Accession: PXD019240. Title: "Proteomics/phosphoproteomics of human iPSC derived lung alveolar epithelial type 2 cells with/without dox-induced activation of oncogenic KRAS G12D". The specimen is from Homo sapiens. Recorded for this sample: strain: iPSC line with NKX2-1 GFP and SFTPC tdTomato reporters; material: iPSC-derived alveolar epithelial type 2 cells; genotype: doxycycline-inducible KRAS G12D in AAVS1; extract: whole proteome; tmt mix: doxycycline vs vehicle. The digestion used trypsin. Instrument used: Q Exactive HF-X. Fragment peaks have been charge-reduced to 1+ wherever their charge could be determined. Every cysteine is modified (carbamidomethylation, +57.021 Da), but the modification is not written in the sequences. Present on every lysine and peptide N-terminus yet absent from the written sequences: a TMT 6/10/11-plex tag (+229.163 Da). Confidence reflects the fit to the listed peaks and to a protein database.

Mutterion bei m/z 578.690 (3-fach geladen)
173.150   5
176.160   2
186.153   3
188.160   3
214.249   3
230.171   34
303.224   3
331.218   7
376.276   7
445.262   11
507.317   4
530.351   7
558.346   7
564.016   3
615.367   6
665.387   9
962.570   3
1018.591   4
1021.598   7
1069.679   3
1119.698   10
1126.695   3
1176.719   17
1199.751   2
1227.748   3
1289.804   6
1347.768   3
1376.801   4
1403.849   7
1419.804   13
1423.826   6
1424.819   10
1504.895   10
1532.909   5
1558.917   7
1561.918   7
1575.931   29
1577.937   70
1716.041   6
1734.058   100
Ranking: {"TNLGPKGTMK": 0.99}
Theoretical neutral mass: 1733.0478 Da
Explained intensity: 55%
Cleavages seen: 8 of 9
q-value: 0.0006
Observed mass: 1733.048 Da
Residues the ladder does not order: P5-K6
Peak labels: 376.28 y1; 507.32 y2; 665.39 y4; 1119.70 y6; 1176.72 y7; 1289.80 y8; 1403.85 y9; 331.22 b1; 445.26 b2; 558.35 b3; 615.37 b4; 1069.68 b6; 1126.70 b7; 1227.75 b8; 303.22 a1; 530.35 a3; 1199.75 a8; 1734.06 precursor; 230.17 cleaved tag